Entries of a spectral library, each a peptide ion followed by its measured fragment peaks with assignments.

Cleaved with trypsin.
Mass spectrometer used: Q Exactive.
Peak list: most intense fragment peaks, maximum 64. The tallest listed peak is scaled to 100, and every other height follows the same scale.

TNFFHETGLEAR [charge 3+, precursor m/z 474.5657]
BEGIN PEAKS
• 110.071 100 "imm. H"
• 112.086 7 "imm. R-NH3"
• 115.086 9
• 116.070 8
• 117.066 12
• 119.081 8
• 120.081 92 "imm. F"
• 129.066 35
• 129.102 19
• 130.086 13
• 136.075 7
• 143.118 8
• 144.076 8
• 147.113 26
• 158.092 12 "y1-NH3+"
• 171.076 15
• 173.129 7
• 175.086 12
• 175.119 52 "y1+"
• 181.061 13
• 185.129 8
• 188.103 10 "y3++"
• 199.071 7 "b2-NH3+"
• 201.123 12
• 216.098 34 "b2+"
• 219.149 12
• 229.118 9
• 229.130 11 "y2-NH3+"
• 230.150 35
• 234.124 19 "int(NF-CO)"
• 239.114 13 "int(HE-CO)"
• 246.156 69 "y2+"
• 249.098 11 "int(HE-H2O)"
• 257.140 11 "int(FH-CO)"
• 262.119 10 "int(NF)"
• 267.109 29 "int(HE)"
• 267.149 13
• 268.108 8
• 285.134 30 "int(FH)"
• 318.145 9
• 375.199 32 "y3+"
• 432.204 13 "int(FFH)"
• 438.720 16
• 447.725 18 "y8-H2O++"
• 456.730 66 "y8++"
• 488.284 14 "y4+"
• 529.220 9
• 530.265 10 "y9++"
• 535.257 7
• 545.304 48 "y5+"
• 590.322 9
• 603.800 15 "y10++"
• 628.343 11 "y6-H2O+"
• 646.352 88 "y6+"
• 646.403 9
• 652.305 12 "y11-NH3++"
• 660.822 8 "y11++"
• 688.390 12
• 689.392 30
• 704.383 24
• 757.384 18 "y7-H2O+"
• 775.395 89 "y7+"
• 912.454 50 "y8+"
• 1059.529 11 "y9+"
END PEAKS
Certainty: firm